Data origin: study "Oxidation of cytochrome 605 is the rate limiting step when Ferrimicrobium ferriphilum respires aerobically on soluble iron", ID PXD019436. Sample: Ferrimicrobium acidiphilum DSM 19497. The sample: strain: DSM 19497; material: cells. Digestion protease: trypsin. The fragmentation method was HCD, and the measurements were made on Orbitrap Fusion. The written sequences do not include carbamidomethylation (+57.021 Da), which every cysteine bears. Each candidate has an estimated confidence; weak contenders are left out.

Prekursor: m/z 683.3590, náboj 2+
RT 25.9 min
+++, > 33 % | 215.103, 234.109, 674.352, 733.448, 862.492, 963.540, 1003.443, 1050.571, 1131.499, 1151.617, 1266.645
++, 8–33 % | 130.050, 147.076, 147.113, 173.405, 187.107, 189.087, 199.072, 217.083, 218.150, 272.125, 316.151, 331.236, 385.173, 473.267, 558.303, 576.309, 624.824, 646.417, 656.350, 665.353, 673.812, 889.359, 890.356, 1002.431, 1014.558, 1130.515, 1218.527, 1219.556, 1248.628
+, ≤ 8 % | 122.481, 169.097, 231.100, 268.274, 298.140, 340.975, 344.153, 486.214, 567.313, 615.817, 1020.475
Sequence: VN(+0.98)TSTESTTLLAK (confidence 99%)
Molecular formula: C57H100N14O24
Mass error: -0.0 ppm
Share of listed intensity explained: 61%
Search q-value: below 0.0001
Residues the ladder does not order: T8-L10
What each peak is:
y1: 147.113
y2: 218.150
y3: 331.236
y6: 646.417
y7: 733.448
y8: 862.492
y9: 963.540
y10: 1050.571
y11: 1151.617
y11^2: 576.309
y12: 1266.645
b2: 215.103
b3: 316.151
y9-H2O^2: 473.267
y11-H2O^2: 567.313
y12-H2O: 1248.628
y12-H2O^2: 624.824
b3-H2O: 298.140
b4-H2O: 385.173
a2: 187.107
precursor-H2O^2: 674.352
internal-TS: 189.087
internal-N(+0.98)T-H2O: 199.072
internal-N(+0.98)T: 217.083
internal-TE: 231.100